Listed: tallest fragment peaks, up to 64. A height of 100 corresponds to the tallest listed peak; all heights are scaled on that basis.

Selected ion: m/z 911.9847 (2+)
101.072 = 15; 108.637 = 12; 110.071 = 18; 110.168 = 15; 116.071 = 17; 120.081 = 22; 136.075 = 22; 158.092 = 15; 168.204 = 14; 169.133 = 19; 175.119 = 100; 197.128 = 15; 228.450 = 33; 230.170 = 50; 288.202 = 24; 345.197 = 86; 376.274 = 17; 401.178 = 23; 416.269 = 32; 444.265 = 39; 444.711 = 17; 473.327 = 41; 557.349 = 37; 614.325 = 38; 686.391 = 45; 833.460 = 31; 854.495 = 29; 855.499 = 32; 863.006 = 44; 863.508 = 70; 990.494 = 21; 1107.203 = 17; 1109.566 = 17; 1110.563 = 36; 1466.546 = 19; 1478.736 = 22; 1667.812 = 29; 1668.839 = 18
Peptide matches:
1. [TMT6plex]-DVLEFYNVPVQDR (prob. 99%)
Elemental formula: C80[13C]4H128N19[15N]O25; Calculated monoisotopic mass: 1821.9464 Da; Error: +4.6 ppm; Explained intensity: 56%; Source protein: Large ribosomal subunit protein mL50 (MRPL50, G1SQT1)
Peak annotations: 175.12: y1, 345.20: b1, 230.17: tag ion, 686.39: b4, 444.27: b2, 614.33: y5, 557.35: b3, 1110.56: b7, 416.27: a2, 833.46: b5, 401.18: y3-NH3, 120.08: F immonium, 136.08: Y immonium, 990.49: y8, 169.13: internal-VP-CO, 158.09: y1-NH3, 197.13: internal-VP, 101.07: Q immonium

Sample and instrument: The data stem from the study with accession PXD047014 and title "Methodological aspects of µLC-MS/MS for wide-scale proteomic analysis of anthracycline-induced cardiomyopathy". Species: Oryctolagus cuniculus. LV myocardium lysed in SDC/urea, TCEP/MMTS, acetone precipitation, Lys-C/trypsin digestion, TMT 10-plex labelling and pooling, high-pH reversed-phase fractionation, microflow (HALO C18, 1 mm) or nanoflow LC on Q Exactive Plus, positive mode MS2. Sample conditions: strain: New Zealand White; material: left ventricular myocardium; tmt channels: daunorubicin-treated and saline control, 3 animals each. Protease: trypsin. Tandem mass spectra were obtained by HCD.